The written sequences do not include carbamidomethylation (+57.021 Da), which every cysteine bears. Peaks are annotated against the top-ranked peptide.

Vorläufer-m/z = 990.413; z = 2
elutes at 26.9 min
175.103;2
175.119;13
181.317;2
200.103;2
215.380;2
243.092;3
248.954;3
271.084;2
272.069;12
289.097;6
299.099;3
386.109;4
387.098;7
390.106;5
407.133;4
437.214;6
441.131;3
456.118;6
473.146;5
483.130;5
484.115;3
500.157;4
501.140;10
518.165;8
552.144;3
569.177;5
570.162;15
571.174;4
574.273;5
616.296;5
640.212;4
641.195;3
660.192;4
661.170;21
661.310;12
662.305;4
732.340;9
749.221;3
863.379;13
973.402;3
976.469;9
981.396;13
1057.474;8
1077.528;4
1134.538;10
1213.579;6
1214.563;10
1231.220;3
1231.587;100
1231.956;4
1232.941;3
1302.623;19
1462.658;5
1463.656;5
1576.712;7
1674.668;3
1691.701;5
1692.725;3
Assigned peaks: y(1) = 175.119 | y(3) = 437.214 | y(4) = 574.273 | y(5) = 661.310 | y(6) = 732.340 | y(7) = 863.379 | y(8) = 976.469 | y(9) = 1077.528 | y(10) = 1134.538 | y(11) = 1231.587 | y(11)++ = 616.296 | y(12) = 1302.623 | y(13) = 1462.658 | y(14) = 1576.712 | y(15) = 1691.701 | b(2) = 289.097 | b(4) = 518.165 | b(6) = 749.221 | y(11)-H2O = 1213.579 | y(11)-NH3 = 1214.563 | b(2)-H2O = 271.084 | b(2)-NH3 = 272.069 | b(3)-H2O = 386.109 | b(3)-NH3 = 387.098 | b(4)-H2O = 500.157 | b(4)-NH3 = 501.140 | b(5)-H2O = 660.192 | b(5)-NH3 = 661.170 | precursor-H2O++ = 981.396 | int CDN = 390.106 | y(13) 13C = 1463.656
Possible sequences:
* QCDNCAPGTLMASHFDR, confident, 99%
Mods: only the fixed ones
Elemental formula: C79H122N26O28S3
Calculated mass: 1978.8084 Da
Bond coverage: 14 of 16
Neutral mass: 1978.811 Da
Residues the ladder does not order: Q1-C2, F15-D16

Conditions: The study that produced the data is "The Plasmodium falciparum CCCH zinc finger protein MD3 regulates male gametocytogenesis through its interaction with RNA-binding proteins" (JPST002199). Recorded for this sample: organism: Plasmodium falciparum. Proteolysis was carried out with trypsin. These are HCD spectra.